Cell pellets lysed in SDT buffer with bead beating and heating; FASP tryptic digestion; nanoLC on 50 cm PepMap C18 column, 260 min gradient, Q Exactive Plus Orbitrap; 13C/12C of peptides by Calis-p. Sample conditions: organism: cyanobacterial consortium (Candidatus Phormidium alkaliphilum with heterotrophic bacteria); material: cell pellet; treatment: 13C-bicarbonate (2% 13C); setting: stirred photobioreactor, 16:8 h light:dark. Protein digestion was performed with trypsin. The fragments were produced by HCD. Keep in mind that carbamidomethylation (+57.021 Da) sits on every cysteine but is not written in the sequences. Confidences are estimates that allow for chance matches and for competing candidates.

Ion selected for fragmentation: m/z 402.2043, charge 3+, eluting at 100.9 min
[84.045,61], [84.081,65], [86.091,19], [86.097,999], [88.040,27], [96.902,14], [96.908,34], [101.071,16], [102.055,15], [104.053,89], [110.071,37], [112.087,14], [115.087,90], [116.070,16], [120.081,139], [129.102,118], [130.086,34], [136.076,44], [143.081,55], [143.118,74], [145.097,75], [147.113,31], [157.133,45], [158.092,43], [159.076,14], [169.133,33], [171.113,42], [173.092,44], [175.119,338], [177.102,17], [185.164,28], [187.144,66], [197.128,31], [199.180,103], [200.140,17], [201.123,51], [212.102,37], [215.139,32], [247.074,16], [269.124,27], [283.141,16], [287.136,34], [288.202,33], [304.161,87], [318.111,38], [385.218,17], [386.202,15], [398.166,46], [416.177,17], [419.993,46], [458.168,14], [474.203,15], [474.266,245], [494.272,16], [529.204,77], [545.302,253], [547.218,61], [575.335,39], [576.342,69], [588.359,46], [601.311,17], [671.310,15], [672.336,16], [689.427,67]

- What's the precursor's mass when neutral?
  Multiplying (m/z − 1.00728) by 3 gives a neutral mass of 1203.591 Da.

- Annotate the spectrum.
  y1+ = 175.119, y2+ = 304.161, y4+ = 474.266, y5+ = 545.302, b2+ = 173.092, b6+ = 547.218, y1-NH3+ = 158.092, y2-NH3+ = 287.136, y3-H2O+ = 385.218, y3-NH3+ = 386.202, b6-H2O+ = 529.204, a2+ = 145.097, AA-CO internal = 115.087, AA internal = 143.081, GI-CO internal = 143.118, GI internal = 171.113, MD internal = 247.074, AMD internal = 318.111, E-H2O immonium = 84.045, L/I immonium = 86.097, D immonium = 88.040, E immonium = 102.055, M immonium = 104.053, R-NH3 immonium = 112.087

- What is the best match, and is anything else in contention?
  * TAMDAGIAAVER (high, 99%)

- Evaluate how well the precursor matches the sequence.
  -0.6 ppm, based on a calculated m/z of 402.2045.

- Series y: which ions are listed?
  y1, y2, y4 and y5.